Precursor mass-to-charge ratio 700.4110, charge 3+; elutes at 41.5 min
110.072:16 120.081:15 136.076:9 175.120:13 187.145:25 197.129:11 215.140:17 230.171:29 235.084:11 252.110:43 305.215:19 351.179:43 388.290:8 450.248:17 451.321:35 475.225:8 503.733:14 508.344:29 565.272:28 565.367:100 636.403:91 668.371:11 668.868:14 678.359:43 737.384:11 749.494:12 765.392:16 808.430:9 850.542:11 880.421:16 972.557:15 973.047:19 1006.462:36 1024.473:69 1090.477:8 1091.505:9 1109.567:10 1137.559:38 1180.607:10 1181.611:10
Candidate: (+304.21)-MSVDAVEIETLRK(+304.21) - 0.90
Chemical formula: C79[13C]14H161N19[15N]4O28S | Error: +7.5 ppm | Matched intensity: 8% | Cleavages seen: 3 of 12 | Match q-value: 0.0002 | From protein: General transcription factor II-I (Gtf2i, Q9ESZ8) | Location: 102-114 | Protein's organism: Mus musculus | Precursor neutral mass: 2098.211 Da
Labelled peaks:
| m/z | ion |
|---|---|
| 451.321 | y1 |
| 305.215 | tag ion |
| 737.384 | b4 |
| 808.430 | b5 |

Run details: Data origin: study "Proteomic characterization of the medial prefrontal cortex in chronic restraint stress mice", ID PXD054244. This one is from Mus musculus. Experimental condition: material: medial prefrontal cortex. Digestion enzyme: trypsin. MS used: Orbitrap Fusion Lumos.